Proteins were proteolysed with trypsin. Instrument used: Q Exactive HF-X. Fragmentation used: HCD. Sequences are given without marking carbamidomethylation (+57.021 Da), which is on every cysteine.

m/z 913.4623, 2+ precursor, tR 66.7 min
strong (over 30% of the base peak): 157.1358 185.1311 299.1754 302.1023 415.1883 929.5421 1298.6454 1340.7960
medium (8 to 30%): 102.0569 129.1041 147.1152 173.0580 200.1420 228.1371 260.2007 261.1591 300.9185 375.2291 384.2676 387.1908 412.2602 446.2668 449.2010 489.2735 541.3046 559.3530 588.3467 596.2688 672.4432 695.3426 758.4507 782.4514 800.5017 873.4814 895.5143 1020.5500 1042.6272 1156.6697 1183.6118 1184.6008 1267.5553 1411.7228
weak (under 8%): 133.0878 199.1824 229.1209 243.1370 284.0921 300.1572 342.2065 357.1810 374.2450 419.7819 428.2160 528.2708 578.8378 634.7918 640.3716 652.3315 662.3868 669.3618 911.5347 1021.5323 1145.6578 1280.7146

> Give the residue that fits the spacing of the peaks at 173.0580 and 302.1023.
Observed 129.0443, residue mass 129.0426, matched to glutamate (E).

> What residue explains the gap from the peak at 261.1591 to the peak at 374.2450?
Measured gap 113.0859 versus residue mass 113.0841: a match to leucine or isoleucine (L/I).

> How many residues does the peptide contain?
A total of 16 residues.

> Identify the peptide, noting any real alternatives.
#1 DGEIIDYFDGLVDLNK, probability 99%

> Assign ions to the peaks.
147.1152 y1; 261.1591 y2; 374.2450 y3; 489.2735 y4; 588.3467 y5; 758.4507 y7; 873.4814 y8; 1020.5500 y9; 1183.6118 y10; 1298.6454 y11; 1411.7228 y12; 173.0580 b2; 302.1023 b3; 415.1883 b4; 528.2708 b5; 129.1041 y1-18; 284.0921 b3-18; 387.1908 a4; 300.1572 internal GEI; 342.2065 internal IID; 102.0569 immonium E

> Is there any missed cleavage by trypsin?
It has none.